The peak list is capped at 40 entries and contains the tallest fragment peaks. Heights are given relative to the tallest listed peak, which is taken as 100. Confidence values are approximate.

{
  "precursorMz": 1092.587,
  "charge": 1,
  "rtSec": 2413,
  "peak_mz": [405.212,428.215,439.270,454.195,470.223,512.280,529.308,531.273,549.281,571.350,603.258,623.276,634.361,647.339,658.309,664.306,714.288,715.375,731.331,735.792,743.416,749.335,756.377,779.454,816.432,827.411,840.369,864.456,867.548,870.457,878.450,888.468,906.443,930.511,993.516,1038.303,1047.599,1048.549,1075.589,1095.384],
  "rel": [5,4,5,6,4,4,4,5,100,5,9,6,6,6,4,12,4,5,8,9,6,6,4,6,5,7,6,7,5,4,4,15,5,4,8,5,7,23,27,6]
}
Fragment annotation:
y5: 549.281
y6: 664.306
y8: 878.450
b8: 888.468
y5-18: 531.273
b8-18: 870.457
Candidate: TLITDGMRSV (0.90)
Modifications: none
Explained intensity: 38%
Bond coverage: 4 of 9
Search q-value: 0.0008
Protein match: Cleavage and polyadenylation specificity factor subunit 1 (CPSF1, Q10570)
Position in protein: 348-357
Species: Homo sapiens
Observed mass: 1091.580 Da

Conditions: The sample under study is from Homo sapiens. No protease step here; the peptides were measured undigested. Spectra from timsTOF SCP.